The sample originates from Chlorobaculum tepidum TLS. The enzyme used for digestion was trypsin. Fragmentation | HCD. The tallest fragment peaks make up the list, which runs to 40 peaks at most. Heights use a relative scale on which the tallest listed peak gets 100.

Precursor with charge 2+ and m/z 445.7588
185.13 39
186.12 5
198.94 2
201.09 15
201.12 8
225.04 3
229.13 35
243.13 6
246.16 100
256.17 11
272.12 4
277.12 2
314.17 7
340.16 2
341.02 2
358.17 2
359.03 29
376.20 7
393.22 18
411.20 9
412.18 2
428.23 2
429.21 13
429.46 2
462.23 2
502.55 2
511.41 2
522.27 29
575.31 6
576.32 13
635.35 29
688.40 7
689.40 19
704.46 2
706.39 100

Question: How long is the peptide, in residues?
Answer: 8 amino acid residues.

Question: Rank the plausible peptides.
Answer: AIALEFAR (almost certain)

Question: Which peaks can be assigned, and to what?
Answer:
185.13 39 b_2
186.12 5 unknown
198.94 2 unknown
201.09 15 unknown
201.12 8 unknown
225.04 3 unknown
229.13 35 y_2-17
243.13 6 int(LE)
246.16 100 y_2
256.17 11 b_3
272.12 4 unknown
277.12 2 int(EF)
314.17 7 int(ALE)
340.16 2 unknown
341.02 2 unknown
358.17 2 unknown
359.03 29 unknown
376.20 7 y_3-17
393.22 18 y_3
411.20 9 unknown
412.18 2 unknown
428.23 2 unknown
429.21 13 unknown
429.46 2 unknown
462.23 2 unknown
502.55 2 unknown
511.41 2 unknown
522.27 29 y_4
575.31 6 unknown
576.32 13 unknown
635.35 29 y_5
688.40 7 unknown
689.40 19 unknown
704.46 2 unknown
706.39 100 y_6

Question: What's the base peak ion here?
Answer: The signal at m/z 246.16 is annotated y_2: the last 2 residues (AR), charge 1+.

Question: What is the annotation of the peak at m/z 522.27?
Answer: Ion y_4 is the peak at m/z 522.27: the last 4 residues (EFAR), charge 1+.